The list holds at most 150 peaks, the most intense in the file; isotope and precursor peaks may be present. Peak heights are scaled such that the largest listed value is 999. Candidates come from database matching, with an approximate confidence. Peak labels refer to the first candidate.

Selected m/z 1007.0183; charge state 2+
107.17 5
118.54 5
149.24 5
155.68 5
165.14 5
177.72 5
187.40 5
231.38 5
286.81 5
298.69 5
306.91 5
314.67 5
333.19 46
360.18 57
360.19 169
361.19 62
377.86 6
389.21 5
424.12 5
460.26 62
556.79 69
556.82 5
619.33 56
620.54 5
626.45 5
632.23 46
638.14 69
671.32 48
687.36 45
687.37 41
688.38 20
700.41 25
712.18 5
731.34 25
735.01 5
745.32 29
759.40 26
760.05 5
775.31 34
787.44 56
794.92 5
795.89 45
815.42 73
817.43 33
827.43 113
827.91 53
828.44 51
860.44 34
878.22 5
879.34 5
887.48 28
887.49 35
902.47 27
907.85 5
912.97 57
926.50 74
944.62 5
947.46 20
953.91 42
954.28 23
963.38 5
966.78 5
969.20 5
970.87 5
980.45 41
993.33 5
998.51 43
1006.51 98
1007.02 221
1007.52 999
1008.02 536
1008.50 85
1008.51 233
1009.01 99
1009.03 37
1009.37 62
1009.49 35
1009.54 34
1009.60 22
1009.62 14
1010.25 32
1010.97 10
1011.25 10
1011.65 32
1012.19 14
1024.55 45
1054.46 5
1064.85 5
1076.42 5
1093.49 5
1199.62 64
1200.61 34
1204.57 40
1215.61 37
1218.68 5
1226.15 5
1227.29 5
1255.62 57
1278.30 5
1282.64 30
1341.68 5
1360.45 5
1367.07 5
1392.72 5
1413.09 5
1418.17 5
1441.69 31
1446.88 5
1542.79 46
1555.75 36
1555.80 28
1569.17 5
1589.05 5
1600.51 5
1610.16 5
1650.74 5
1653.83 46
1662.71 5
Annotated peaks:
mz,ion
887.49,y7
1024.55,y8 +H
1255.62,y11 +GSS
1441.69,y13 +DA
1653.83,y15 +VL
827.43,y15++
360.19,b3 +[Delta:H(2)C(2)]-YGI
687.37,b6 +VLD
815.42,b8 +AG
902.47,b9 +S
795.89,b15++
998.51,precursor-NH3++
1007.02,precursor++
688.38,b6 isotope
Best match: [Delta:H(2)C(2)]-YGIVLDAGSSHTSLYIYK - fairly high
Monoisotopic mass: 2012.0255 Da; Error: -1.7 ppm; Matched intensity: 19%; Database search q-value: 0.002; Source protein: Ectonucleoside triphosphate diphosphohydrolase 1 (ENTPD1, P49961); Location: 49-66; Organism: Homo sapiens; Observed mass: 2012.022 Da; Order not fixed by the main ion series: Y1-I3, V4-L5, T12-Y15, I16-K18

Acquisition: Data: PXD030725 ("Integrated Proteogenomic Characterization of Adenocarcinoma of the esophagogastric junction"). Sample origin: Homo sapiens. The peptides come from proteins digested with trypsin. Source instrument: autoflex.